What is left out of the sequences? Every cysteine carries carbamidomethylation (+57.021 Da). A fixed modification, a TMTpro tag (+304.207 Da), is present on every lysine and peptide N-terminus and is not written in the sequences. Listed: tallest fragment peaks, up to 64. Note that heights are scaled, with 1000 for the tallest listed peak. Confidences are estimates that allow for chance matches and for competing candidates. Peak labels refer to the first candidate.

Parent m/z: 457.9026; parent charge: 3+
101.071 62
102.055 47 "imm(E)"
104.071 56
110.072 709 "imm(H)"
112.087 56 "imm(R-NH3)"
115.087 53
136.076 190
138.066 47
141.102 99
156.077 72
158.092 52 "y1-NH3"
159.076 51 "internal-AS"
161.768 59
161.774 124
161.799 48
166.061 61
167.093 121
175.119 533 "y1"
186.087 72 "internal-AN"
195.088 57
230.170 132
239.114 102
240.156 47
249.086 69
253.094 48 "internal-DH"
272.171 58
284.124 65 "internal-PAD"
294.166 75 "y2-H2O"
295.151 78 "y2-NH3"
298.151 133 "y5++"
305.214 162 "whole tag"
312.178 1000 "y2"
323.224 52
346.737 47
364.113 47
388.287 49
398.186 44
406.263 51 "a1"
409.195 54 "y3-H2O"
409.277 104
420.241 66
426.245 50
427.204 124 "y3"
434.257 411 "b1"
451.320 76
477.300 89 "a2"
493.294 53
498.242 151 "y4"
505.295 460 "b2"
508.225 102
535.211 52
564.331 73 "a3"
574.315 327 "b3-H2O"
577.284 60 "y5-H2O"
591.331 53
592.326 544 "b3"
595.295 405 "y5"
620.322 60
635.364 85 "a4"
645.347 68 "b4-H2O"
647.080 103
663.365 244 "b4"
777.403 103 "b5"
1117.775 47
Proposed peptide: EASANPADHR
Estimated confidence: confident
Modifications: only the fixed ones
Chemical formula: C50[13C]7H91N17[15N]2O20
Theoretical neutral mass: 1370.6863 Da
Error: -0.3 ppm
Backbone bonds with an ion: 9 of 9
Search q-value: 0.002
Observed mass: 1370.686 Da
Residues the ladder does not order: none

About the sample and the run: Sample source (organism): Homo sapiens. Experimental condition: strain: PC3; fraction: 17. Digestion was done with trypsin. Mass spectrometer: Q Exactive. Fragmentation method: HCD.